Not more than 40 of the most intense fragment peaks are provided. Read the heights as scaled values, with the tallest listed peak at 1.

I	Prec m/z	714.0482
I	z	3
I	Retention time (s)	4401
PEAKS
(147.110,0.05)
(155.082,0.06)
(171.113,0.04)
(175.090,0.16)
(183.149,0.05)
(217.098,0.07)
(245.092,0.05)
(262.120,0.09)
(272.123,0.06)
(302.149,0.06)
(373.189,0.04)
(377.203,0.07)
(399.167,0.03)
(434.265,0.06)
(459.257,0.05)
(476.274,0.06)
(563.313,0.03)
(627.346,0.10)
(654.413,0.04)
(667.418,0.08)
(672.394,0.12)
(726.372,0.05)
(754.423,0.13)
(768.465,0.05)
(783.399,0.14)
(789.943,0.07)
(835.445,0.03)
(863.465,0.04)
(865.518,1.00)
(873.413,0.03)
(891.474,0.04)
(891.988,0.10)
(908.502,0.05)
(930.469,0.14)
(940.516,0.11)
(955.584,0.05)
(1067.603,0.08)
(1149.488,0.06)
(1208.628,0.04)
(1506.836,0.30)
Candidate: FNPGFAPGHLM(+15.99)GLLPVVTEK, 90%
Mods: oxidation on M11
Formula: C100H154N24O26S
Monoisotopic mass: 2139.1187 Da
Precursor mass error: +1.9 ppm
Explained intensity: 30%
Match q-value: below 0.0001
Protein match: Cytochrome P450 (SMACR_05077, A0A8S8ZRX1)
Location: 150-169
Precursor neutral mass: 2139.123 Da
Residues the ladder does not order: F1-N2, G4-A6, P7-M11, G12-L14, T18-E19
Peak labels: y1 (147.110); b2-NH3 (245.092); b2 (262.120); internal PGF (302.149); internal PGFA (373.189); y3 (377.203); b4-NH3 (399.167); y4 (476.274); y6 (672.394); b14-NH3(2+) (726.372); b15(2+) (783.399); y17(2+) (891.474); y9 (955.584); y14 (1506.836)

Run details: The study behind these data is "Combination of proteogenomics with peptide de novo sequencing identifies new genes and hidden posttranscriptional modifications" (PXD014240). Material from Sordaria macrospora was analysed. Experimental condition: strain: R19027 (wild type); genotype: wild type; genome: PRJNA391581; material: mycelium; time: 7 days; medium: BMM liquid medium; method: trypsin digestion, pH 8. For digestion, trypsin was used.